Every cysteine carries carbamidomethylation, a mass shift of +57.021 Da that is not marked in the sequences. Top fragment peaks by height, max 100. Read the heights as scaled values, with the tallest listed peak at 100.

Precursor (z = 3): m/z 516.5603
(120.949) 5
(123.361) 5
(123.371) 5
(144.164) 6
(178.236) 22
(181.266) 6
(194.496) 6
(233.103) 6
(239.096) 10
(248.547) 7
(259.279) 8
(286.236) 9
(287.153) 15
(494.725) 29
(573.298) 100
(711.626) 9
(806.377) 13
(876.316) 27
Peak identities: y5+ (573.298), y5++ (287.153), b7+ (876.316)
Top hit: M(+15.99)M(+15.99)DHPTMVPVSDR
Certainty: 25%
Close rivals: MM(+15.99)DHPTM(+15.99)VPVSDR, probability 20%; M(+15.99)MDHPTM(+15.99)VPVSDR, probability 15%

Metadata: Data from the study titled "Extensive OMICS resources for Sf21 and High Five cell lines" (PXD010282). Species listed for the study: Spodoptera frugiperda and Trichoplusia ni. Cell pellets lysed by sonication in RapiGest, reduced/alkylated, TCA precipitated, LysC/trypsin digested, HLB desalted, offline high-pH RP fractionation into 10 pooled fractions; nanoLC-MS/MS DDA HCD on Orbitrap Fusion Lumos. Proteins were subjected to digestion with trypsin. Where isotope peaks gave a fragment's charge, it was converted to its singly charged m/z.